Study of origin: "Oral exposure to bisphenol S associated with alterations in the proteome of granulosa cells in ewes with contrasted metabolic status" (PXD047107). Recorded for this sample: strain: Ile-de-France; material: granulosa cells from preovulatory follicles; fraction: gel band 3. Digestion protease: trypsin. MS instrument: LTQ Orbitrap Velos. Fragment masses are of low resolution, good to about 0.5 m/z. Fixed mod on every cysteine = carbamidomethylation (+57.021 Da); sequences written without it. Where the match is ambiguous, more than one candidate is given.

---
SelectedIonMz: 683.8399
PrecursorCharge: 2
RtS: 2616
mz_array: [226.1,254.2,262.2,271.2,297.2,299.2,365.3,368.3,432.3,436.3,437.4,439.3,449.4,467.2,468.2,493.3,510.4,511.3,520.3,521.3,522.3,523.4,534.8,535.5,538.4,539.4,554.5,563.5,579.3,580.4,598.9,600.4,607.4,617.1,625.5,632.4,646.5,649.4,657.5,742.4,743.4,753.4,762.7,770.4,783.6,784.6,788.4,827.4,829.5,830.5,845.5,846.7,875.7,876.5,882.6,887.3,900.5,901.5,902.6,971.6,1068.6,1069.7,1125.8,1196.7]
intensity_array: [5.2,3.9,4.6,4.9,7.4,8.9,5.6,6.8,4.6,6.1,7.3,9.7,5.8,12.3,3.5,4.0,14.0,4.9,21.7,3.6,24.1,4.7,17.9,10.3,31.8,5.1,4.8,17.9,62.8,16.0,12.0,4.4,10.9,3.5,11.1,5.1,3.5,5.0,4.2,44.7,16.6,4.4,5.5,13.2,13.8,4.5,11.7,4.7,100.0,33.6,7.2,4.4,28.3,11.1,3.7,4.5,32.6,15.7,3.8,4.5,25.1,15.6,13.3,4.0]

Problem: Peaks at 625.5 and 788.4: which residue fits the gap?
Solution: The separation is 162.9, consistent with tyrosine (Y) at residue mass 163.1.

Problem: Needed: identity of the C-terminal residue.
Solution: Arginine (R)

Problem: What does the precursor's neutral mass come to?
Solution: In daltons, 1365.665, from (m/z − 1.00728) × 2.

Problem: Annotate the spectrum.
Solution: 262.2 = y2, 522.3 = y4, 579.3 = y5, 742.4 = y6, 829.5 = y7, 900.5 = y8, 971.6 = y9, 1068.6 = y10, 534.8 = y10++, 1125.8 = y11, 563.5 = y11++, 1196.7 = y12, 598.9 = y12++, 299.2 = b4, 467.2 = b6, 538.4 = b7, 625.5 = b8, 788.4 = b9, 845.5 = b10, 449.4 = b6-H2O, 520.3 = b7-H2O, 607.4 = b8-H2O, 770.4 = b9-H2O, 827.4 = b10-H2O, 271.2 = a4, 368.3 = a5, 439.3 = a6, 510.4 = a7, 468.2 = b6 iso1, 521.3 = b7-H2O iso1, 523.4 = y4 iso1, 539.4 = b7 iso1, 580.4 = y5 iso1, 743.4 = y6 iso1, 830.5 = y7 iso1, 901.5 = y8 iso1, 1069.7 = y10 iso1

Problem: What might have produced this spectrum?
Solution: GLAGPAASYGPYSR
Certainty: high

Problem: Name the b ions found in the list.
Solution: b4, b6, b7, b8, b9 and b10.

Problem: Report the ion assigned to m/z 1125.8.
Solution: mz=1125.8; ion=y11; description=the last 11 residues (GPAASYGPYSR), charge 1+

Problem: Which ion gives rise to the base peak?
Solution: mz=829.5; ion=y7; description=the last 7 residues (SYGPYSR), charge 1+